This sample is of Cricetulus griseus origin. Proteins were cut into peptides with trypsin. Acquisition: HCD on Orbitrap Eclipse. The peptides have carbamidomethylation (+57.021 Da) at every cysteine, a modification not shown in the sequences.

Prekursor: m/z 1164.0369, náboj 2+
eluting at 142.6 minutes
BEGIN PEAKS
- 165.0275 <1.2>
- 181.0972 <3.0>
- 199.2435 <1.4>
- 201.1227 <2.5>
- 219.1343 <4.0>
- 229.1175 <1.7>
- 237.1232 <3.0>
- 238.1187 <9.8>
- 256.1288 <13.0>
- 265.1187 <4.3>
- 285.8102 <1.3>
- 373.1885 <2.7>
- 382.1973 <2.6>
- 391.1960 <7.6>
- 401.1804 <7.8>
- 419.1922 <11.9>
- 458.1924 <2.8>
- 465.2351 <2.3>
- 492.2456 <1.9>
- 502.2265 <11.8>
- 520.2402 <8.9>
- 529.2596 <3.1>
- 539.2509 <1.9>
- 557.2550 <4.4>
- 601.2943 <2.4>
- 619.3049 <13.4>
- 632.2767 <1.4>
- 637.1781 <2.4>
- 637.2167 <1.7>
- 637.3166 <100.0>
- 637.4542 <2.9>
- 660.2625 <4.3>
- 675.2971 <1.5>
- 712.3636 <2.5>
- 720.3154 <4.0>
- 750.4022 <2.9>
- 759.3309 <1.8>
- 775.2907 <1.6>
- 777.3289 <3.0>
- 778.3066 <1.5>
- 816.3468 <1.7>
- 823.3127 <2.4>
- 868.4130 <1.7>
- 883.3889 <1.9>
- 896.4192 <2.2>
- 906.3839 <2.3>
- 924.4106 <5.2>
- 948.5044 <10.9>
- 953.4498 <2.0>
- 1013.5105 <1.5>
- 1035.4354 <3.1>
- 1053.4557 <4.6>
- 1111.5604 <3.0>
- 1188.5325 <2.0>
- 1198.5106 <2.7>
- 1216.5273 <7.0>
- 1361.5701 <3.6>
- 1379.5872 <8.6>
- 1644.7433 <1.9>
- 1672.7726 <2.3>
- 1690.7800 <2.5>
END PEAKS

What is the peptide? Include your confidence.
DLGDGVYGFEYYPTIPGTYTV, 99%

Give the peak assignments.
[(637.3166, "y6"), (619.3049, "y6-H2O"), (256.1288, "int. PGT"), (419.1922, "int. PGTY"), (948.5044, "y9"), (238.1187, "int. PGT-H2O"), (520.2402, "int. PGTYT"), (1379.5872, "b12"), (1216.5273, "b11"), (924.4106, "b9"), (1053.4557, "b10"), (557.2550, "b6"), (265.1187, "int. TY"), (219.1343, "y2"), (720.3154, "b7"), (1361.5701, "b12-H2O"), (529.2596, "a6"), (1035.4354, "b10-H2O"), (237.1232, "int. TY-CO"), (777.3289, "b8"), (1111.5604, "y10"), (750.4022, "y7"), (458.1924, "b5"), (1198.5106, "b11-H2O"), (382.1973, "y3"), (201.1227, "a2"), (1690.7800, "b15"), (1672.7726, "b15-H2O"), (465.2351, "y4-H2O"), (906.3839, "b9-H2O"), (896.4192, "a9"), (539.2509, "b6-H2O"), (759.3309, "b8-H2O"), (229.1175, "b2")]

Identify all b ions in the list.
b2, b5, b6, b7, b8, b9, b10, b11, b12 and b15.

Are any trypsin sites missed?
None were missed.